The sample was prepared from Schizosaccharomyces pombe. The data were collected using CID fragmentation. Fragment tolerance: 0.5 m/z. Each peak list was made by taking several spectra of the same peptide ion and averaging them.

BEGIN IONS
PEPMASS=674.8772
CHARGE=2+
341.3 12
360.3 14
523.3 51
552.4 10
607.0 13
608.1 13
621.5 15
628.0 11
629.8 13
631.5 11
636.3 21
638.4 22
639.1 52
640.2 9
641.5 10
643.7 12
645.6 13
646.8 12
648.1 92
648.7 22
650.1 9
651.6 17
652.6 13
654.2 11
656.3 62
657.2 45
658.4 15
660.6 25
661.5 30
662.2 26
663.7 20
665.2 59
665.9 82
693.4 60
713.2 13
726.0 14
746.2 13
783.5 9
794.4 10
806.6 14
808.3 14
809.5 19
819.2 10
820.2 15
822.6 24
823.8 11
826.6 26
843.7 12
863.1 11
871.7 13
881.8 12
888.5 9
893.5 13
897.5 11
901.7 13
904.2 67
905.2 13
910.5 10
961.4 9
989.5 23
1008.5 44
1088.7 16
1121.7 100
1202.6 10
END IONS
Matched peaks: 360.3 [y3 +VNK], 523.3 [y4 +Y], 636.3 [y5 +L], 693.4 [y6 +G], 806.6 [y7 +L], 893.5 [y8 +S], 1008.5 [y9 +D], 1121.7 [y10 +I], 341.3 [b3 +NII], 656.3 [b6 +DSL], 713.2 [b7 +G], 826.6 [b8 +L], 989.5 [b9 +Y], 1088.7 [b10 +V], 1202.6 [b11 +N], 638.4 [b6-H2O], 809.5 [b8-NH3], 665.9 [p-H2O 2+]
Possible peptides:
* NIIDSLGLYVNK (almost certain, 99%)
Modified residues: none
Elemental formula: C61H101N15O19
Calculated mass: 1347.7398 Da
Intensity explained: 41%
Source protein: Conserved oligomeric Golgi complex subunit 1 (cog1, Q9UTL1)
Organism: Schizosaccharomyces pombe
Order taken from the database: N1-I2